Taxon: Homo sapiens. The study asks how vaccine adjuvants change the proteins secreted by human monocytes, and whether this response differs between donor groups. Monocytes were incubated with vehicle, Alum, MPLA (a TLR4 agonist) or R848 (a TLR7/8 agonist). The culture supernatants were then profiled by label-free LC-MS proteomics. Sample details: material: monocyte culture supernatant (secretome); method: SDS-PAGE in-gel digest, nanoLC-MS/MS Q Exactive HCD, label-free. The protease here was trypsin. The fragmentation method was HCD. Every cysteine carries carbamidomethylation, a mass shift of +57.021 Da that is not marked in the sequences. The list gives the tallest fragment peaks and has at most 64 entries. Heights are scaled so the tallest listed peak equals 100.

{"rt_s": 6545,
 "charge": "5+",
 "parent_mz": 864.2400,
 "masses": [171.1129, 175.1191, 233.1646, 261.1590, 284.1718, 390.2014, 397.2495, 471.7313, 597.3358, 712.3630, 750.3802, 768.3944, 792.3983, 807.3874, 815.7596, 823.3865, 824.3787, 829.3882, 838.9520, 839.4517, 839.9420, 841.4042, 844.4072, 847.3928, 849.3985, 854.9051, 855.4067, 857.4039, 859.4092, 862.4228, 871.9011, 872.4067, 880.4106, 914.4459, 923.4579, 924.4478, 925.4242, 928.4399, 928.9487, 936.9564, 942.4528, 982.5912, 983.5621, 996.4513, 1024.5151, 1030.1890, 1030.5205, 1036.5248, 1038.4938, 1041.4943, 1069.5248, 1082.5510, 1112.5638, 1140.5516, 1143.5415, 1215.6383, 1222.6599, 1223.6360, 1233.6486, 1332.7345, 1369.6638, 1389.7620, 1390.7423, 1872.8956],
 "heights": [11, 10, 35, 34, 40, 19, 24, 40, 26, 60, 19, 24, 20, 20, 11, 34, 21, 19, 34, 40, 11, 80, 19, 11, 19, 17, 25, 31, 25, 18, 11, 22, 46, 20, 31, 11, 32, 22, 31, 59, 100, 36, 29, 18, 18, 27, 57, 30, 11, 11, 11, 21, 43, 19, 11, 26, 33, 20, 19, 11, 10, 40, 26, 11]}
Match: LFEYKEDSKLDYNNIPTVVFSHPPIGTVGLTEDEAIHK selected as M+1 - very likely
Calculated monoisotopic mass: 4315.1689 Da | Intensity explained: 57% | Bond coverage: 16 of 37 | Protein match: Glutathione reductase, mitochondrial (GSR, P00390) | Protein's organism: Homo sapiens | Neutral mass: 4316.164 Da (M+1 peak) | Stretches of unproven order: L1-F2, Y4-D7, S8-K9, L10-N13, P16-V19, F20-H22, P23-V28, G29-L30, E34-A35, H37-K38
Ion assignments: y8 (942.4528), y7 (841.4042), y6 (712.3630), b15²⁺ (936.9564), b14²⁺ (880.4106), y10 (1112.5638), y2 (284.1718), y16²⁺+i (839.4517), y8²⁺ (471.7313), a2 (233.1646), y16²⁺ (838.9520), b13²⁺ (823.3865), b2 (261.1590), y23²⁺ (1222.6599), b7 (925.4242), b15-NH3²⁺+i (928.9487), y5 (597.3358), y3 (397.2495), b15-NH3²⁺ (928.4399), b14-NH3²⁺+i (872.4067), y7-NH3 (824.3787), b6-H2O (792.3983), b3 (390.2014), b9 (1140.5516), y19²⁺ (1024.5151), b14-NH3²⁺ (871.9011), b15 (1872.8956), y9-NH3 (1038.4938), y8-H2O (924.4478), internal-IG (171.1129)